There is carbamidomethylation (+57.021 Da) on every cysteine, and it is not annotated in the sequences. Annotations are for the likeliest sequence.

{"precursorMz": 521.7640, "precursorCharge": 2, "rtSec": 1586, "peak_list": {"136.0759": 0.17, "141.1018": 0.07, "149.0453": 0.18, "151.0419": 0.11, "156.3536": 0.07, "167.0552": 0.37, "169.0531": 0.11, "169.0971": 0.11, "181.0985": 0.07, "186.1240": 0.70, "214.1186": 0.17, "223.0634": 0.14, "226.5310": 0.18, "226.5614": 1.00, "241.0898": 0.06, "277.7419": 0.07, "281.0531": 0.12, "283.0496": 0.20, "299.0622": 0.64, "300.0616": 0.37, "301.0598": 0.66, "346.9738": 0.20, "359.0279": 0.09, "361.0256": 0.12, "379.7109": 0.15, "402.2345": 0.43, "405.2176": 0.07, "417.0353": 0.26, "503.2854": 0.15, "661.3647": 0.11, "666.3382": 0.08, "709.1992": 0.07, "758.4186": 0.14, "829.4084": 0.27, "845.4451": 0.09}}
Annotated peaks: y4 = 402.2345, y5 +T = 503.2854, y7 +YY = 829.4084, b2 +NV = 214.1186, a2 = 186.1240, imm(Y) = 136.0759
Proposed sequence: NVYYTPTGK [99%]
Modifications: none
Formula: C48H71N11O15
Calculated mass: 1041.5131 Da
Precursor error: +0.3 ppm
Share of listed intensity explained: 24%
Backbone bonds with an ion: 3 of 8
Source protein: EDD domain protein, DegV family (SAMN02745226_00466, A0A1M7S4I0)
Observed mass: 1041.513 Da

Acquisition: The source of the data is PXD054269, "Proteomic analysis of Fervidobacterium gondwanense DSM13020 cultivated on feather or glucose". Taxonomy: Fervidobacterium gondwanense DSM 13020. The study asks which enzymes thermophilic Fervidobacterium strains use to degrade feather keratin, comparing cells grown on chicken feather or glucose as sole carbon source. This dataset covers the non-keratinolytic strain F. gondwanense DSM 13020, used as a negative control, with both cellular proteome and exoproteome analysed by label-free shotgun proteomics. The sample: strain: DSM 13020; genome: CP126501. The peptides result from digestion with trypsin. Data acquired on Orbitrap Exploris 480.